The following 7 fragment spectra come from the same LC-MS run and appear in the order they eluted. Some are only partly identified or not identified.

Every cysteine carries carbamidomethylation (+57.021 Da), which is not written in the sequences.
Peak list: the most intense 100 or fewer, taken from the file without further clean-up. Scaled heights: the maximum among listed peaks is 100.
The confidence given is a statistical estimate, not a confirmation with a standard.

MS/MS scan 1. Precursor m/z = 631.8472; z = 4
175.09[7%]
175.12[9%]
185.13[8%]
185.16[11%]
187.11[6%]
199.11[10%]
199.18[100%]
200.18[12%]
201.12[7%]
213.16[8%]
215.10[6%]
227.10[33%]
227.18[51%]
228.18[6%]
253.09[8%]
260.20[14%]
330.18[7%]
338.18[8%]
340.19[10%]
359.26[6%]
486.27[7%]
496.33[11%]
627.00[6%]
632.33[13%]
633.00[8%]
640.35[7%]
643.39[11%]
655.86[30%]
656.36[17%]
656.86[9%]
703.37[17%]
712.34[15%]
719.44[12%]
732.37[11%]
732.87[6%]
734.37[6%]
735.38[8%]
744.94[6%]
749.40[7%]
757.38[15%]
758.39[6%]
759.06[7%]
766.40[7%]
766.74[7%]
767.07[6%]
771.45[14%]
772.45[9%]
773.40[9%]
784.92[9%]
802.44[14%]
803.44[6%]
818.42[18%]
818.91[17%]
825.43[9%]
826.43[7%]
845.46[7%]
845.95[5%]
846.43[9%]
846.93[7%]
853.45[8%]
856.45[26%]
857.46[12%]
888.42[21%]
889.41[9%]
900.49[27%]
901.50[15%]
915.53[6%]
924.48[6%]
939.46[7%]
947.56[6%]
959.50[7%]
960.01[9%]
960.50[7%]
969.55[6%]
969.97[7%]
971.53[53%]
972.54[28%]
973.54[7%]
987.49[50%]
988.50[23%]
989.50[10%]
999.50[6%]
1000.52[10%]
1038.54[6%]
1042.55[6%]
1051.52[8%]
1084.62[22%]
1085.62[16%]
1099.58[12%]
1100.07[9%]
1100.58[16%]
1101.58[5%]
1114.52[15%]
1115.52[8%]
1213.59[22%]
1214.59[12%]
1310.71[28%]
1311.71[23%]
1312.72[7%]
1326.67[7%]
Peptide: LLVDN(deam)GRLTVMPEIAEQFHVLK as its M+1 isotope
Estimated probability: 90%
Mods: deamidation on N5 | Formula: C114H187N29O33S | Calculated monoisotopic mass: 2522.3567 Da | Residues the ladder does not order: D4-P12, L21-K22
Peak labels: 260.20 = y2, 359.26 = y3, 496.33 = y4, 643.39 = y5, 771.45 = y6, 900.49 = y7, 971.53 = y8, 486.27 = y8++, 1084.62 = y9, 1099.58 = y19++, 766.40 = y20+++, 227.18 = b2, 1310.71 = b12, 655.86 = b12++, 199.18 = a2, 340.19 = int. PEI, 200.18 = a2 iso1, 228.18 = b2 iso1, 656.36 = b12++ iso1, 656.86 = b12++ iso2, 766.74 = y20+++ iso1, 767.07 = y20+++ iso2, 772.45 = y6 iso1, 901.50 = y7 iso1, 972.54 = y8 iso1, 973.54 = y8 iso2, 1085.62 = y9 iso1, 1100.07 = y19++ iso1, 1100.58 = y19++ iso2, 1311.71 = b12 iso1, 1312.72 = b12 iso2

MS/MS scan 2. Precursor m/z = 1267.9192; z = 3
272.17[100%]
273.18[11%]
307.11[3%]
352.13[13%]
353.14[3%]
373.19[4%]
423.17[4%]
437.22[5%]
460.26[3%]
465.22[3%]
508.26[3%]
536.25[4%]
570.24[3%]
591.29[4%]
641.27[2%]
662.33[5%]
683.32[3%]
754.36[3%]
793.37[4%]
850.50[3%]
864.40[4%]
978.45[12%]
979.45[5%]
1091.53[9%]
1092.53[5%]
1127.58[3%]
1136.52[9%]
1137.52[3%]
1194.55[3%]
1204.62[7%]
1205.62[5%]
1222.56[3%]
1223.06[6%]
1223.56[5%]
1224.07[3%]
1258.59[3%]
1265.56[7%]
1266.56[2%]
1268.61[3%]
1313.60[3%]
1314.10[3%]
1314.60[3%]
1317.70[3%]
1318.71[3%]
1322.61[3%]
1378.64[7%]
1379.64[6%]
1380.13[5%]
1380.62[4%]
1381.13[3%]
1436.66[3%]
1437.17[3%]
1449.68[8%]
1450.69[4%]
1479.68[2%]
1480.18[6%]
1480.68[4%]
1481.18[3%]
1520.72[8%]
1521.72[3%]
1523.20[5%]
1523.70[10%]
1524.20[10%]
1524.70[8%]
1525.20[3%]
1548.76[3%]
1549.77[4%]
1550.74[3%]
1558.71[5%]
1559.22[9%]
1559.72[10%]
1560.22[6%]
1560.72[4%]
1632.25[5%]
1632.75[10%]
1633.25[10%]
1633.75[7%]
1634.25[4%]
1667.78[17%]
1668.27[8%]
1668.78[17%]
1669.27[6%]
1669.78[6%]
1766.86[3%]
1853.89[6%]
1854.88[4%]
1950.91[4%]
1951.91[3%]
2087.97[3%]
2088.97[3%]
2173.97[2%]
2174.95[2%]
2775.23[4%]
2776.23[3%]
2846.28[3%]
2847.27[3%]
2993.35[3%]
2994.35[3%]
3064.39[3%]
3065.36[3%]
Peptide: YGMIAFASSLDQAGPMAHSAEDCALLLNAMAGFDPR as its M+3 isotope
Estimated probability: 99%
Mods: only the fixed ones | Formula: C164H252N44O52S4 | Calculated monoisotopic mass: 3797.7310 Da | Residues the ladder does not order: Y1-M3, S9-A13, G14-A17, S19-D22, C23-A24, G32-D34, P35-R36
Peak labels: 272.17 = y2, 591.29 = y5, 662.33 = y6, 793.37 = y7, 864.40 = y8, 978.45 = y9, 1091.53 = y10, 1204.62 = y11, 1317.70 = y12, 1548.76 = y14, 1950.91 = y18, 2087.97 = y19, 1222.56 = y23++, 1479.68 = y28++, 1523.20 = y29++, 1558.71 = y30++, 1632.25 = y31++, 1667.78 = y32++, 352.13 = b3, 465.22 = b4, 536.25 = b5, 683.32 = b6, 754.36 = b7, 1136.52 = y21-H2O++, 1313.60 = y25-NH3++, 437.22 = a4, 508.26 = a5, 373.19 = int. GMIA, 273.18 = y2 iso1, 353.14 = b3 iso1, 979.45 = y9 iso1, 1092.53 = y10 iso1, 1205.62 = y11 iso1, 1223.06 = y23++ iso1, 1223.56 = y23++ iso2, 1224.07 = y23++ iso3, 1314.10 = y25-NH3++ iso1, 1314.60 = y25-NH3++ iso2, 1318.71 = y12 iso1, 1480.18 = y28++ iso1, 1480.68 = y28++ iso2, 1481.18 = y28++ iso3, 1523.70 = y29++ iso1, 1524.20 = y29++ iso2, 1524.70 = y29++ iso3, 1549.77 = y14 iso1, 1559.22 = y30++ iso1, 1559.72 = y30++ iso2, 1560.22 = y30++ iso3, 1632.75 = y31++ iso1, 1633.25 = y31++ iso2, 1633.75 = y31++ iso3, 1951.91 = y18 iso1, 2088.97 = y19 iso1

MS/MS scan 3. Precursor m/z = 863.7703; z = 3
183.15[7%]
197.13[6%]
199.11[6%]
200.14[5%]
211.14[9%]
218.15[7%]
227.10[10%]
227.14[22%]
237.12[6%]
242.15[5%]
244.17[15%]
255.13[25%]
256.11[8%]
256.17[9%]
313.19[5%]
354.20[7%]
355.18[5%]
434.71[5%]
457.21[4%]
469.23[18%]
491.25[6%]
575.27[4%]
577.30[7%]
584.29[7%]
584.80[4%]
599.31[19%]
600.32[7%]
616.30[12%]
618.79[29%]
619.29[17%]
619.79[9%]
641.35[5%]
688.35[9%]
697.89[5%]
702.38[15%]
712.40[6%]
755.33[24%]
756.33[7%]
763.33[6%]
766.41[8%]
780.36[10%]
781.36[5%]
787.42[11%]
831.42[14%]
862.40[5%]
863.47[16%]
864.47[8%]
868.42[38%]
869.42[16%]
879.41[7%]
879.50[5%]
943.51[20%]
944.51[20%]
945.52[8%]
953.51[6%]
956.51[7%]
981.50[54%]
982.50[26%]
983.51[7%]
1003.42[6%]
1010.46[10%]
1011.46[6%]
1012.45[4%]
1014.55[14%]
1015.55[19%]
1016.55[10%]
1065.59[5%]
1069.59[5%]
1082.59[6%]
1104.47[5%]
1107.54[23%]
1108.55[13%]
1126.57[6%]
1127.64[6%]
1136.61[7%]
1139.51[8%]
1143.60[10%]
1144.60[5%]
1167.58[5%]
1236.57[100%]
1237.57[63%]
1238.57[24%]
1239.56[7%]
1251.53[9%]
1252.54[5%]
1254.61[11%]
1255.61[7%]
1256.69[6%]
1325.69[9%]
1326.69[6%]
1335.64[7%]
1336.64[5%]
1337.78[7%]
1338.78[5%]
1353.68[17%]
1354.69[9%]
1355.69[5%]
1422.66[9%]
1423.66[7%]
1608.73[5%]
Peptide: (+26)-DLVDFMVSGPVM(ox)IQALEGENAIAK
Estimated probability: 25%
Other possibilities: (+26)-DLVDFM(ox)VSGPVMIQALEGENAIAK, probability 15%; something unlisted, probability 60%
Peak labels (best match): 218.15 = y2, 702.38 = y7, 831.42 = y8, 1015.55 = y10, 1143.60 = y11, 1256.69 = y12, 255.13 = b2, 354.20 = b3, 469.23 = b4, 616.30 = b5, 200.14 = y2-H2O, 1126.57 = y11-NH3, 237.12 = b2-H2O, 227.14 = a2, 1016.55 = y10 iso1, 1144.60 = y11 iso1

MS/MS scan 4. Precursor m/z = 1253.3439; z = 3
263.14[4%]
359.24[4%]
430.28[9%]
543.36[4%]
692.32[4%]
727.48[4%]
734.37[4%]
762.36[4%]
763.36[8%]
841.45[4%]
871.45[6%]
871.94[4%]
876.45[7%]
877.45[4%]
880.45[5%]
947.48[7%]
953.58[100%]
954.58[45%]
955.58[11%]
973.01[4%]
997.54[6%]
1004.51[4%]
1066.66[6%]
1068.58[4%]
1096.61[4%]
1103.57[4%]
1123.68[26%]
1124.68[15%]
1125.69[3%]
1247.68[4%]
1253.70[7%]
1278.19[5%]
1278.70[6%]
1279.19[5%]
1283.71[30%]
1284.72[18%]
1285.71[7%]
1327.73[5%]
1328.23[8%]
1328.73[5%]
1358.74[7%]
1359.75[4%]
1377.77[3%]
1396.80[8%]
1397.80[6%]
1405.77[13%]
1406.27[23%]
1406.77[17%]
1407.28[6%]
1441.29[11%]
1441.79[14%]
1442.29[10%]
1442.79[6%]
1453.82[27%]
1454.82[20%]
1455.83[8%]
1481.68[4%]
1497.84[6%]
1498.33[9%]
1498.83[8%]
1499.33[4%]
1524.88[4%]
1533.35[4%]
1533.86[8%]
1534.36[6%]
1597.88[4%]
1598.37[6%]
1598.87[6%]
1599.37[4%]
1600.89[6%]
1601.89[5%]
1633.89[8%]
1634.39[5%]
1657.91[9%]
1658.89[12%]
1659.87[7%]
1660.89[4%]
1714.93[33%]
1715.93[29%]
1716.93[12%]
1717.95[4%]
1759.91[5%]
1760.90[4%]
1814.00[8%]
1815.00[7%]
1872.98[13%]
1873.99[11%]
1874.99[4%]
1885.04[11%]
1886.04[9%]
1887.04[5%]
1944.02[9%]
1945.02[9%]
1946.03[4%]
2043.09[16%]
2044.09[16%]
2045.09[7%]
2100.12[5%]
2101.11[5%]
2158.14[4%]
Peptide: VYASAAEALAGVVRDGQTIAVGGFGLCGIPEALIAALR as its M+1 isotope
Estimated probability: 99%
Mods: only the fixed ones | Formula: C167H274N46O50S | Calculated monoisotopic mass: 3756.0033 Da | Residues the ladder does not order: V1-Y2, A3-A6, D15-T18, P30-E31, A32-L33, A36-R38
Peak labels: 359.24 = y3, 430.28 = y4, 543.36 = y5, 727.48 = y7, 953.58 = y9, 1066.66 = y10, 1123.68 = y11, 1283.71 = y12, 1396.80 = y13, 1453.82 = y14, 1600.89 = y15, 1657.91 = y16, 1714.93 = y17, 1814.00 = y18, 1885.04 = y19, 1278.19 = y25++, 1327.73 = y26++, 1405.77 = y28++, 1441.29 = y29++, 1497.84 = y30++, 1533.35 = y31++, 1597.88 = y32++, 263.14 = b2, 692.32 = b7, 763.36 = b8, 876.45 = b9, 947.48 = b10, 1004.51 = b11, 1103.57 = b12, 1358.74 = b14, 1759.91 = b18, 880.45 = b18++, 1872.98 = b19, 1944.02 = b20, 2043.09 = b21, 2100.12 = b22, 871.45 = b18-H2O++, 871.94 = b18-H2O++ iso1, 877.45 = b9 iso1, 954.58 = y9 iso1, 955.58 = y9 iso2, 1124.68 = y11 iso1, 1125.69 = y11 iso2, 1278.70 = y25++ iso1, 1279.19 = y25++ iso2, 1284.72 = y12 iso1, 1285.71 = y12 iso2, 1328.23 = y26++ iso1, 1328.73 = y26++ iso2, 1359.75 = b14 iso1, 1397.80 = y13 iso1, 1406.27 = y28++ iso1, 1406.77 = y28++ iso2, 1407.28 = y28++ iso3, 1441.79 = y29++ iso1, 1442.29 = y29++ iso2, 1442.79 = y29++ iso3, 1454.82 = y14 iso1, 1455.83 = y14 iso2, 1498.33 = y30++ iso1, 1498.83 = y30++ iso2, 1499.33 = y30++ iso3, 1533.86 = y31++ iso1, 1534.36 = y31++ iso2, 1598.37 = y32++ iso1, 1598.87 = y32++ iso2, 1599.37 = y32++ iso3, 1601.89 = y15 iso1, 1715.93 = y17 iso1, 1716.93 = y17 iso2, 1717.95 = y17 iso3, 1760.90 = b18 iso1, 1815.00 = y18 iso1, 1873.99 = b19 iso1, 1874.99 = b19 iso2, 1886.04 = y19 iso1, 1887.04 = y19 iso2, 1945.02 = b20 iso1, 1946.03 = b20 iso2, 2044.09 = b21 iso1, 2045.09 = b21 iso2, 2101.11 = b22 iso1

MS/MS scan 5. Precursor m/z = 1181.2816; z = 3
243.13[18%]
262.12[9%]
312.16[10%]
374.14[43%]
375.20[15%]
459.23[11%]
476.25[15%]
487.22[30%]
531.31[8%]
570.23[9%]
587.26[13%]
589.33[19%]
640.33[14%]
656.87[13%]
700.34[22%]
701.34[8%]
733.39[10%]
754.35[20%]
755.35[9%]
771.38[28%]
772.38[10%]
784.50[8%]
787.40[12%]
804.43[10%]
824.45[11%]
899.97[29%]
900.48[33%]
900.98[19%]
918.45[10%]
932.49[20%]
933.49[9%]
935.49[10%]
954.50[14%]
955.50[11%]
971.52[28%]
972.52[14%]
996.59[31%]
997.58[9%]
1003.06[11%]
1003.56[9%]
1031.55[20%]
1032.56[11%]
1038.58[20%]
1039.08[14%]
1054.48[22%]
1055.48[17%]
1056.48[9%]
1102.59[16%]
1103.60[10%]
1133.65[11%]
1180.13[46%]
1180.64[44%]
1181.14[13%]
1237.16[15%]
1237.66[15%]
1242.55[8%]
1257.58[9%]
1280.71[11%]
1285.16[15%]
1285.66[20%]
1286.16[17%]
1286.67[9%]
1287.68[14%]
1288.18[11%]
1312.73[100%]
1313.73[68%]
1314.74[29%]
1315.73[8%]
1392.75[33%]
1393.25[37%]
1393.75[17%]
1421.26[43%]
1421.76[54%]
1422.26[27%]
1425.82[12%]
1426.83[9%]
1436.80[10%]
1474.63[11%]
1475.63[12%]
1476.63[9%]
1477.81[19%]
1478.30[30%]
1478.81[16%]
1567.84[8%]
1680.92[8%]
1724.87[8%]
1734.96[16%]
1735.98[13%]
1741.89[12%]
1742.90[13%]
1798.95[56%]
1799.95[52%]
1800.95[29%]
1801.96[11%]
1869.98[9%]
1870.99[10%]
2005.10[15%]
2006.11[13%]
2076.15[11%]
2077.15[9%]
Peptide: LAPVDTNLFPGGFNNLAPEM(ox)LPLAVQAAMAAIEK as its M+2 isotope
Estimated probability: 99%
Mods: oxidation on M20 | Formula: C160H255N39O47S2 | Calculated monoisotopic mass: 3538.8204 Da | Residues the ladder does not order: L1-L8, P10-L16, P18-M20, P22-L23, A28-M29, A30-K34
Peak labels: 531.31 = y5, 733.39 = y7, 804.43 = y8, 932.49 = y9, 1031.55 = y10, 1102.59 = y11, 1312.73 = y13, 656.87 = y13++, 1425.82 = y14, 1798.95 = y17, 899.97 = y17++, 1869.98 = y18, 935.49 = y18++, 1285.16 = y25++, 824.45 = b8, 971.52 = b9, 1741.89 = b17, 787.40 = y8-NH3, 954.50 = b9-NH3, 1724.87 = b17-NH3, 262.12 = int. GGF, 312.16 = int. PVD, 374.14 = int. PEM(ox), 375.20 = int. NLF, 476.25 = int. TNLF, 487.22 = int. PEM(ox)L, 587.26 = int. PGGFNN, 640.33 = int. PVDTNL, 900.48 = y17++ iso1, 900.98 = y17++ iso2, 933.49 = y9 iso1, 955.50 = b9-NH3 iso1, 972.52 = b9 iso1, 1032.56 = y10 iso1, 1103.60 = y11 iso1, 1285.66 = y25++ iso1, 1286.16 = y25++ iso2, 1286.67 = y25++ iso3, 1313.73 = y13 iso1, 1314.74 = y13 iso2, 1315.73 = y13 iso3, 1426.83 = y14 iso1, 1742.90 = b17 iso1, 1799.95 = y17 iso1, 1800.95 = y17 iso2, 1801.96 = y17 iso3, 1870.99 = y18 iso1

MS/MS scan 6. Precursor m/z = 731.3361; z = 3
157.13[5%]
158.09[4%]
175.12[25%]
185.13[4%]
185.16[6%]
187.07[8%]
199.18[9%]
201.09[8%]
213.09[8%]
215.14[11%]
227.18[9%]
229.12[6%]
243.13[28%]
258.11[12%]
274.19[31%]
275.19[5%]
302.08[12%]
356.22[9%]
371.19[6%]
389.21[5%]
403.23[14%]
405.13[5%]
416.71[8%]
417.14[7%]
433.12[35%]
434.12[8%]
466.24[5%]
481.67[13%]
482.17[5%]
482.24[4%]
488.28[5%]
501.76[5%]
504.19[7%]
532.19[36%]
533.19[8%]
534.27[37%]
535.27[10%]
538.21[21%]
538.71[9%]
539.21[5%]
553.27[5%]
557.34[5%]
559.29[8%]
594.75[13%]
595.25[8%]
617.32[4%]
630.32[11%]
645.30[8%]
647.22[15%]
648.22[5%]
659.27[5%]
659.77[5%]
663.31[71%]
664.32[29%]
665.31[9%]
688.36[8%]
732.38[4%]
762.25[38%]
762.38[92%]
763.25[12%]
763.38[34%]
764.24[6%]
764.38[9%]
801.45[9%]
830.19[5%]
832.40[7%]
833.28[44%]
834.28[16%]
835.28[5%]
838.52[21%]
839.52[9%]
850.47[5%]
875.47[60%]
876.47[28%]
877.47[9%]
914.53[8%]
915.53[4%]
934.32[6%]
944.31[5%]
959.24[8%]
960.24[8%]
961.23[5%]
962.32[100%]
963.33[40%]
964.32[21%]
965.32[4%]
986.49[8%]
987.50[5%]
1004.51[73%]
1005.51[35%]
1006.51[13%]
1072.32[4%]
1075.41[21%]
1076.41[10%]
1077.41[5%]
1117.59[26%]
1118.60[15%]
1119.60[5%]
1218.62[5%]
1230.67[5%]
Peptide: (+26)-CDMVDDAELLELVEMEVR
Estimated probability: 85%
Other possibilities: something unlisted, probability 15%
Mods: an acetaldehyde adduct on the N-terminus | Calculated monoisotopic mass: 2190.9847 Da | Error: +0.8 ppm | Residues the ladder does not order: C1-D2
Peak labels: 175.12 = y1, 274.19 = y2, 403.23 = y3, 534.27 = y4, 663.31 = y5, 762.38 = y6, 875.47 = y7, 1004.51 = y8, 1117.59 = y9, 1230.67 = y10, 302.08 = b2, 433.12 = b3, 532.19 = b4, 647.22 = b5, 762.25 = b6, 833.28 = b7, 962.32 = b8, 1075.41 = b9, 158.09 = y1-NH3, 645.30 = y5-H2O, 986.49 = y8-H2O, 944.31 = b8-H2O, 405.13 = a3, 504.19 = a4, 934.32 = a8, 187.07 = int. DA, 199.18 = int. LL-CO, 201.09 = int. AE, 215.14 = int. EL-CO, 227.18 = int. LL, 229.12 = int. VE, 243.13 = int. EL, 356.22 = int. ELL, 275.19 = y2 iso1, 434.12 = b3 iso1, 533.19 = b4 iso1, 535.27 = y4 iso1, 648.22 = b5 iso1, 664.32 = y5 iso1, 763.25 = b6 iso1, 763.38 = y6 iso1, 764.38 = y6 iso2, 834.28 = b7 iso1, 876.47 = y7 iso1, 877.47 = y7 iso2, 963.33 = b8 iso1, 964.32 = b8 iso2, 965.32 = b8 iso3, 987.50 = y8-H2O iso1, 1005.51 = y8 iso1, 1006.51 = y8 iso2, 1076.41 = b9 iso1, 1077.41 = b9 iso2, 1118.60 = y9 iso1, 1119.60 = y9 iso2

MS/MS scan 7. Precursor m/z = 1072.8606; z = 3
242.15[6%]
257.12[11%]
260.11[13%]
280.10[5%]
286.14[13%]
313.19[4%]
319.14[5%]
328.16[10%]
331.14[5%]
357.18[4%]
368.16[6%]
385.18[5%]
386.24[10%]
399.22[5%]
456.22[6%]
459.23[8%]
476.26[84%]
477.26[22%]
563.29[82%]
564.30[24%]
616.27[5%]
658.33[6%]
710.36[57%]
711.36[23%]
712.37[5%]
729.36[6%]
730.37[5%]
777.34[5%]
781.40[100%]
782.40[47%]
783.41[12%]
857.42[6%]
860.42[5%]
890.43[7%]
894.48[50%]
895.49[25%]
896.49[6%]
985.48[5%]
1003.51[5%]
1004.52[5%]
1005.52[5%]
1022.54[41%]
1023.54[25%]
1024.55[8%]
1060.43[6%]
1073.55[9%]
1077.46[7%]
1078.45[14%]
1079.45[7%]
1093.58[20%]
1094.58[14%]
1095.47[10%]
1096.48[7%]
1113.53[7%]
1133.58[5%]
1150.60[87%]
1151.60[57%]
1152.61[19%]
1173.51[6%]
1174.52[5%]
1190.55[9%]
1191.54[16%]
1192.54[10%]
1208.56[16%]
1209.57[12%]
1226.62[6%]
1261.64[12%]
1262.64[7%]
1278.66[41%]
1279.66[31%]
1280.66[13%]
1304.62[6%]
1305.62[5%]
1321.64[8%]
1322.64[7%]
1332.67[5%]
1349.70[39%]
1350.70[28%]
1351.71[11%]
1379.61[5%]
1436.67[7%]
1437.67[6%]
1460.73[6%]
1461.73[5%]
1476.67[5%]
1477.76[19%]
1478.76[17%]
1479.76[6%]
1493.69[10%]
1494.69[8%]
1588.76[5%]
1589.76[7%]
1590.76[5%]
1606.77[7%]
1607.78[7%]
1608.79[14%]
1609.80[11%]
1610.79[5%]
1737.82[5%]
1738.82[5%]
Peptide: GNFN(deam)GTFDQLILDGLMQAQGAQIAFSPGFR as its M+2 isotope
Estimated probability: 90%
Mods: deamidation on N4 | Formula: C144H216N38O44S | Calculated monoisotopic mass: 3213.5553 Da | Residues the ladder does not order: G1-F3, N4-L10, P27-R30
Peak labels: 476.26 = y4, 563.29 = y5, 710.36 = y6, 781.40 = y7, 894.48 = y8, 1022.54 = y9, 1093.58 = y10, 1150.60 = y11, 1278.66 = y12, 1349.70 = y13, 1477.76 = y14, 1608.79 = y15, 319.14 = b3, 1095.47 = b10, 1208.56 = b11, 1321.64 = b12, 1436.67 = b13, 1493.69 = b14, 1606.77 = b15, 1737.82 = b16, 459.23 = y4-NH3, 1005.52 = y9-NH3, 1133.58 = y11-NH3, 1261.64 = y12-NH3, 1332.67 = y13-NH3, 1460.73 = y14-NH3, 1077.46 = b10-H2O, 1078.45 = b10-NH3, 1190.55 = b11-H2O, 1191.54 = b11-NH3, 1304.62 = b12-NH3, 1476.67 = b14-NH3, 1588.76 = b15-H2O, 1589.76 = b15-NH3, 1607.78 = precursor++, 242.15 = int. QL, 257.12 = int. AQG, 260.11 = int. MQ, 286.14 = int. LDG, 313.19 = int. AQI, 328.16 = int. QAQ, 331.14 = int. MQA, 357.18 = int. DQL, 385.18 = int. QAQG, 399.22 = int. ILDG, 477.26 = y4 iso1, 564.30 = y5 iso1, 711.36 = y6 iso1, 712.37 = y6 iso2, 782.40 = y7 iso1, 783.41 = y7 iso2, 895.49 = y8 iso1, 896.49 = y8 iso2, 1023.54 = y9 iso1, 1024.55 = y9 iso2, 1079.45 = b10-NH3 iso1, 1094.58 = y10 iso1, 1096.48 = b10 iso1, 1151.60 = y11 iso1, 1152.61 = y11 iso2, 1192.54 = b11-NH3 iso1, 1209.57 = b11 iso1, 1262.64 = y12-NH3 iso1, 1279.66 = y12 iso1, 1280.66 = y12 iso2, 1305.62 = b12-NH3 iso1, 1322.64 = b12 iso1, 1350.70 = y13 iso1, 1351.71 = y13 iso2, 1437.67 = b13 iso1, 1461.73 = y14-NH3 iso1, 1478.76 = y14 iso1, 1479.76 = y14 iso2, 1494.69 = b14 iso1, 1590.76 = b15-NH3 iso1, 1609.80 = y15 iso1, 1610.79 = y15 iso2, 1738.82 = b16 iso1

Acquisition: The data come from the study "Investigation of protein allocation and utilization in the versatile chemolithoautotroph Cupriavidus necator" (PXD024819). Organism: Cupriavidus necator H16. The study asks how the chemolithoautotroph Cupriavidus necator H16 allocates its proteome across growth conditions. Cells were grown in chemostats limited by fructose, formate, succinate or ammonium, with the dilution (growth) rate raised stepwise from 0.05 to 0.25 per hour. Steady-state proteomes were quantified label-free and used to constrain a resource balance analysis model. Recorded for this sample: strain: H16 (DSM 428); genome: GCA_000009285.2; material: whole cells; setting: chemostat steady state; medium: minimal medium, ammonium limitation (fructose carbon source); dilution rate: 0.20 per hour. Digestion was done with trypsin. Data were collected with HCD fragmentation on Q Exactive HF.